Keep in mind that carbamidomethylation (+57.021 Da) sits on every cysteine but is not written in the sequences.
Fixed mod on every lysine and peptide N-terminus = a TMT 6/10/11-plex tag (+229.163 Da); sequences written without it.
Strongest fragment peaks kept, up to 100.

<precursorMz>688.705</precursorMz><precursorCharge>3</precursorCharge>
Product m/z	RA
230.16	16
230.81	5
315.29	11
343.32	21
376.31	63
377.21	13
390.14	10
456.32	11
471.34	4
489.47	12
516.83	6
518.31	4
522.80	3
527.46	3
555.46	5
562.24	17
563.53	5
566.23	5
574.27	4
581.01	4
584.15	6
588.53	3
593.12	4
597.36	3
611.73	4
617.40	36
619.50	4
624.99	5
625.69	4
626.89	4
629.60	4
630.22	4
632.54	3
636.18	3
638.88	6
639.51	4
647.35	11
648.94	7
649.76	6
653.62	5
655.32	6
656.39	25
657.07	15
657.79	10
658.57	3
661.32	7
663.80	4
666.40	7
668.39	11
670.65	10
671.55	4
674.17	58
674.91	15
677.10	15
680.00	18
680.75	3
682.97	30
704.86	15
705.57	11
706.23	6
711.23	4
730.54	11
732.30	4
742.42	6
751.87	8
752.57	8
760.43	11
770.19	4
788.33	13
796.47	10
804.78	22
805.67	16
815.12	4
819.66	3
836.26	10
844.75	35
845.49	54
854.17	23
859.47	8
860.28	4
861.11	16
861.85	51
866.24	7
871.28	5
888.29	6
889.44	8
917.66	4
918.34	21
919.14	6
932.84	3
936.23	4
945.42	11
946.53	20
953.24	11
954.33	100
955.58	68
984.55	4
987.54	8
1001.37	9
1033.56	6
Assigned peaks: nothing assigned
Sequence: unknown

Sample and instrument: The study's record names Homo sapiens and Mus musculus. Conditions of this sample: material: sorted blood reticulocytes; method: TMT multiplexed, SPS-MS3 with FAIMS; fraction: BPRP fraction 12. Enzyme: trypsin. The spectra were recorded with CID fragmentation. Low-resolution MS/MS; allow 0.5 m/z on fragment masses.